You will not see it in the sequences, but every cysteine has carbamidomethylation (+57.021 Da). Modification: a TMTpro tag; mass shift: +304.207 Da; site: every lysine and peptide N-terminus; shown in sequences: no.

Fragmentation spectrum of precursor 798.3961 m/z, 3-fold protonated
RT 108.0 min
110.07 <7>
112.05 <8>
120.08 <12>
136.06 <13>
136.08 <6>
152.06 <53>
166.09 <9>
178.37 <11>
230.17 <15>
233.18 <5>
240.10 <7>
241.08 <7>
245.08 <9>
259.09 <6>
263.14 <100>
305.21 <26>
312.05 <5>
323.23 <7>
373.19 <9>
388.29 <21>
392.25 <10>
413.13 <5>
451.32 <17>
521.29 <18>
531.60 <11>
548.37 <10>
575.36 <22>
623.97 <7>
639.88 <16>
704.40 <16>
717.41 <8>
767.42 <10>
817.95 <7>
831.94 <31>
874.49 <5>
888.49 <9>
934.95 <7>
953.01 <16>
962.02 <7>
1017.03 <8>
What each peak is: 166.09: y1+ +F | 263.14: y2+ +P | 392.25: b1+ +S | 521.29: b2+ +E | 717.41: b4+ +PV | 575.36: b5++ +K | 639.88: b6++ +E | 704.40: b7++ +E | 373.19: y3-H2O+ | 767.42: b9-H3PO4++ | 831.94: b10-H3PO4++ | 888.49: b11-H3PO4++ | 953.01: b12-H3PO4++ | 1017.03: b13-H3PO4++ | 241.08: int(EE-H2O) | 259.09: int(EE) | 120.08: imm(F) | 305.21: tag ion
Sequences that fit:
- SEPVKEEGS[+79.9663]ELEQPF	0.99
Mods: phosphorylation on S9
Elemental formula: C90[13C]14H164N19[15N]4O38P
Calculated monoisotopic mass: 2392.1696 Da
Explained intensity: 58%
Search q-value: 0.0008
Neutral mass: 2392.166 Da
Specificity: one end was not made by the enzyme
Order not fixed by the main ion series: P3-V4, G8-Q13

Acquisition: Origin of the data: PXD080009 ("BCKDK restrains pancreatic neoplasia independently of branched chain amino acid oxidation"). Sampled organism(s): Mus musculus. Cleaved with trypsin. These are HCD spectra acquired on Orbitrap Fusion Lumos.